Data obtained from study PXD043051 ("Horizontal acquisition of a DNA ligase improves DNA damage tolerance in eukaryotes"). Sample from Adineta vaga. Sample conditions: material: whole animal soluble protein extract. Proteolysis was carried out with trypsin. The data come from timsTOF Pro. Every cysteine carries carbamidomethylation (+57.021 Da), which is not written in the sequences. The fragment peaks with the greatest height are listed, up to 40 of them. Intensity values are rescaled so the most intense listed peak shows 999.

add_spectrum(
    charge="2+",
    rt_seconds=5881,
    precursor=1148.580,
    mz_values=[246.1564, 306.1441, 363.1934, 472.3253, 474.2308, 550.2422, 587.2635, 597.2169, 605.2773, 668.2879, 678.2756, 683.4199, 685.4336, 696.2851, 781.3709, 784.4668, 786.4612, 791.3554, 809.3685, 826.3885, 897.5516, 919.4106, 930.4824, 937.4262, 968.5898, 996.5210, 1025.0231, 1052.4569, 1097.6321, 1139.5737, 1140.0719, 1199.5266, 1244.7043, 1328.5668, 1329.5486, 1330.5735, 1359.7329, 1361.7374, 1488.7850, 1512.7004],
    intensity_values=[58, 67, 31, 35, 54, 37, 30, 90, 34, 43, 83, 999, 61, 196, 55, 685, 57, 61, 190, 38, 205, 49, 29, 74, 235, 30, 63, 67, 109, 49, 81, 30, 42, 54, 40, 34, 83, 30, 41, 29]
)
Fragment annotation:
y2 +AR: 246.1564
y4 +LL: 472.3253
y6 +PN: 683.4199
y7 +T: 784.4668
y8 +L: 897.5516
y9 +A: 968.5898
y10 +E: 1097.6321
y11 +F: 1244.7043
y12 +D: 1359.7329
y16^2: 930.4824
b3 +TFG: 306.1441
b5 +MC: 597.2169
b6 +V: 696.2851
b7 +L: 809.3685
b8 +Q: 937.4262
b9 +D: 1052.4569
b10 +F: 1199.5266
b11 +E: 1328.5668
b13 +AL: 1512.7004
b6-H2O: 678.2756
b7-H2O: 791.3554
b8-H2O: 919.4106
a6: 668.2879
a7: 781.3709
precursor-H2O^2: 1139.5737
precursor-NH3^2: 1140.0719
Call: TFGMCVLQDFEALTPNLLAR (0.99)
Modifications: only the fixed ones; Bond coverage: 14 of 19; Precursor neutral mass: 2295.145 Da; Residues whose order the peaks leave open: T1-G3, P15-N16, A19-R20